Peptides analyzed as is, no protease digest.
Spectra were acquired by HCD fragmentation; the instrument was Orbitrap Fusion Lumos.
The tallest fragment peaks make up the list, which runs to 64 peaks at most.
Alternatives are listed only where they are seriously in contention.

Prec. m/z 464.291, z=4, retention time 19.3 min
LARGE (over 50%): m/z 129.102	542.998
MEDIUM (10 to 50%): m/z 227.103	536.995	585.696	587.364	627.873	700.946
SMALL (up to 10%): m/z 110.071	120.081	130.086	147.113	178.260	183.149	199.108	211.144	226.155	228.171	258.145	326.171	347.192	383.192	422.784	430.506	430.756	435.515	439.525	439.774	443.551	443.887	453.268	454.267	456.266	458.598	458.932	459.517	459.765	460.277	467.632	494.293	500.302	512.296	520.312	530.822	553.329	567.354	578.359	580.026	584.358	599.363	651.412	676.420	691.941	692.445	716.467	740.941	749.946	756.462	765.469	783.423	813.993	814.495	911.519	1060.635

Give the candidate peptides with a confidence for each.
VKPEVKISEKKKIAEK
Match confidence: 0.99

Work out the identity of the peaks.
y1-H2O at 129.10; y1-NH3 at 130.09; y1 at 147.11; int. PE-CO at 199.11; b2-NH3 at 211.14; int. KP at 226.16; int. PE at 227.10; b2 at 228.17; y2-H2O at 258.15; int. PEV at 326.17; y3 at 347.19; y7(2+) at 422.78; y15(4+) at 439.53; y15(4+) isotope at 439.77; b4 at 454.27; y4 at 460.28; y12(3+) at 467.63; y9(2+) at 530.82; y14(3+) at 543.00; b5 at 553.33; int. PEVKI at 567.35; y10-H2O(2+) at 578.36; y15(3+) at 585.70; y10(2+) at 587.36; y11(2+) at 651.41; y12-H2O(2+) at 691.94; y12-H2O(2+) isotope at 692.45; y12(2+) at 700.95; y6 at 716.47; y13-H2O(2+) at 756.46; y13(2+) at 765.47; y14(2+) at 813.99; y14(2+) isotope at 814.50; y9 at 1060.64